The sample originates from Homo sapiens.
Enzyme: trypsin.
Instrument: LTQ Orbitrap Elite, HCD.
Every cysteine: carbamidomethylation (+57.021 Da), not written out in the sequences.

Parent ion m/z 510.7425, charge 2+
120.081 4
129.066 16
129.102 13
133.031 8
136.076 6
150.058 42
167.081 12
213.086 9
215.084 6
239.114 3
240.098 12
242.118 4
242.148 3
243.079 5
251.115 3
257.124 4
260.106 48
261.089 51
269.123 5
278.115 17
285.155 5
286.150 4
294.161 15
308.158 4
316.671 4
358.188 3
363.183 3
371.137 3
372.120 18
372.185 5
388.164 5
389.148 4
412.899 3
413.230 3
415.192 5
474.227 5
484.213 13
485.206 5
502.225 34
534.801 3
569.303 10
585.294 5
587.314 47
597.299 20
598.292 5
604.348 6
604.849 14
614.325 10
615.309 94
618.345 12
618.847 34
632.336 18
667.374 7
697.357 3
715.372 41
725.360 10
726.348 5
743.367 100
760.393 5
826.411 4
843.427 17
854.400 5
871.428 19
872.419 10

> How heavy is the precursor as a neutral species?
1019.470 Da, found by subtracting 1.00728 from the m/z and multiplying the difference by 2.

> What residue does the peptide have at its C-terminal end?
Residue: methionine (M).

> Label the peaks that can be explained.
150.058 y1+ +M, 278.115 y2+ +Q, 286.150 b2+ +ER, 415.192 b3+ +E, 502.225 b4+ +S, 615.309 b5+ +L, 308.158 b5++, 743.367 b6+ +Q, 372.185 b6++, 871.428 b7+ +Q, 260.106 y2-H2O+, 261.089 y2-NH3+, 388.164 y3-H2O+, 389.148 y3-NH3+, 269.123 b2-NH3+, 484.213 b4-H2O+, 597.299 b5-H2O+, 725.360 b6-H2O+, 363.183 b6-H2O++, 854.400 b7-NH3+, 474.227 a4+, 587.314 a5+, 715.372 a6+, 843.427 a7+, 242.148 internal LQ, 257.124 internal QQ

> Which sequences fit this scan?
ERESLQQM (prob. 99%)

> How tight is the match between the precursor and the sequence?
That is an error of -0.1 ppm, since the calculated m/z is 510.7426.

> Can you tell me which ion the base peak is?
The ion observed at m/z 743.367 is b6+. It represents the first 6 residues (ERESLQ), charge 1+.

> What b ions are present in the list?
b2, b3, b4, b5, b6 and b7.